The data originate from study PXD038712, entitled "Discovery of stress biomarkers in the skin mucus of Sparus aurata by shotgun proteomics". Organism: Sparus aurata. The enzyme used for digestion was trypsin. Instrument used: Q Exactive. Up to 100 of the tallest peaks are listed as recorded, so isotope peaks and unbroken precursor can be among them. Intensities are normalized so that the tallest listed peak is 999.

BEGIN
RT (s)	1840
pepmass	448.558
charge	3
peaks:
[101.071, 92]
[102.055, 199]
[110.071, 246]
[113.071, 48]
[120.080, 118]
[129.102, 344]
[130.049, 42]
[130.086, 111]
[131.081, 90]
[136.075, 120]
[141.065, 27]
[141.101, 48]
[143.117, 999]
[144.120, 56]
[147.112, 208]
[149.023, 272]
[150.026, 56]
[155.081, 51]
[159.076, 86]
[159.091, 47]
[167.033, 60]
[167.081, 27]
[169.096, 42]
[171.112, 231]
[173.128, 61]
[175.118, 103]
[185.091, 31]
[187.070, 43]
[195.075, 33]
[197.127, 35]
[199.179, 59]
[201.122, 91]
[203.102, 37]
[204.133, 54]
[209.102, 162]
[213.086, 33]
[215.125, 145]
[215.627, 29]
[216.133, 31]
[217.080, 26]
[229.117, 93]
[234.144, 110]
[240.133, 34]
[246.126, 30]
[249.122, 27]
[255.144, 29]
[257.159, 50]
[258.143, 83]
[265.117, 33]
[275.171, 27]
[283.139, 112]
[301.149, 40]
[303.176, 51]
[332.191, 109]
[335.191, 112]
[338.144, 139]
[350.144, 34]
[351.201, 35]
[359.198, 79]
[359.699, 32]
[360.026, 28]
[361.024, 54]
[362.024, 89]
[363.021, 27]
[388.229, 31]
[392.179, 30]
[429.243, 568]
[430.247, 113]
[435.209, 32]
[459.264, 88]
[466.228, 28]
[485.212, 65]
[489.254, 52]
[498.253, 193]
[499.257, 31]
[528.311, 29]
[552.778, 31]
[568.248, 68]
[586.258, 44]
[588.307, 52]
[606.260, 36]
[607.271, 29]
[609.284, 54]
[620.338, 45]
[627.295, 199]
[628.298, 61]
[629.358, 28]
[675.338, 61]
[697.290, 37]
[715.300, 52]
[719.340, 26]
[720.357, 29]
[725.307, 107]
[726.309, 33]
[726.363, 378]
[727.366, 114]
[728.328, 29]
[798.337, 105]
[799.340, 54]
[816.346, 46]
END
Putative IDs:
- AHEFTETVPGQK (confidence 99%)
Mods: none
Calculated monoisotopic mass: 1342.6517 Da
Explained intensity: 37%
Cleavages seen: 10 of 11
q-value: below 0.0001
Protein match: Translation initiation factor eIF2B subunit gamma (EIF2B3, A0A671X990)
Precursor neutral mass: 1342.652 Da
Order not shown by the fragments: A1-H2
Peak annotations:
y_1	147.112
y_2	275.171
y_3	332.191
y_4	429.243
y_4(2+)	215.125
y_5	528.311
y_6	629.358
b_2	209.102
b_3	338.144
b_4	485.212
b_5	586.258
b_6	715.300
b_7	816.346
y_1-18	129.102
y_1-17	130.086
y_2-18	257.159
y_2-17	258.143
b_5-18	568.248
b_6-18	697.290
b_7-18	798.337
int PGQ	283.139
immonium Q	101.071
immonium E	102.055
immonium H	110.071
immonium F	120.080
y_4(2+) 13C	215.627
y_4 13C	430.247
b_7-18 13C	799.340